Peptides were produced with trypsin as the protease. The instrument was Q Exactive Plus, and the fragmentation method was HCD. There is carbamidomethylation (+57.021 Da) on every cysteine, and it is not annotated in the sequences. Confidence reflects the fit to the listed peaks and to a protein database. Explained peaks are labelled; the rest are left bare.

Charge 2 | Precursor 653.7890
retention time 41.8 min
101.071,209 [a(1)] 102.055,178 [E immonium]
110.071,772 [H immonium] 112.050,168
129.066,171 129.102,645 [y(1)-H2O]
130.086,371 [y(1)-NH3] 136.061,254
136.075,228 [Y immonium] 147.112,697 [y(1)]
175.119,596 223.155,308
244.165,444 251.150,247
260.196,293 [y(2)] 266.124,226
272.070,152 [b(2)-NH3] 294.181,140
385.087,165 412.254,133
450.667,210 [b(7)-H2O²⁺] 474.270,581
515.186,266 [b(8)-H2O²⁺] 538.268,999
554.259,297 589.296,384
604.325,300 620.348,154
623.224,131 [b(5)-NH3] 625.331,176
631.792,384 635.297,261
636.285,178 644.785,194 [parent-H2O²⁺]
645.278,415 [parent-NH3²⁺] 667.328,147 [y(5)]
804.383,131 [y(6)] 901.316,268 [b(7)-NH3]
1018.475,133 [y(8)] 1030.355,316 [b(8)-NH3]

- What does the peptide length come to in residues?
  It has 10 residues.

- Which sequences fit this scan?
  QCVDHYN[Deamidated]EIK
Chance of being right: 0.90
Also possible: nothing close

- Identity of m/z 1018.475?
  The annotation at m/z 1018.475 is y(8), which stands for the last 8 residues (VDHYNEIK), charge 1+.

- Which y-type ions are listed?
  y1, y2, y5, y6 and y8.

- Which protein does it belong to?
  NADH dehydrogenase [ubiquinone] 1 alpha subcomplex subunit 10, mitochondrial (Ndufa10, Q99LC3), residues 182 to 191.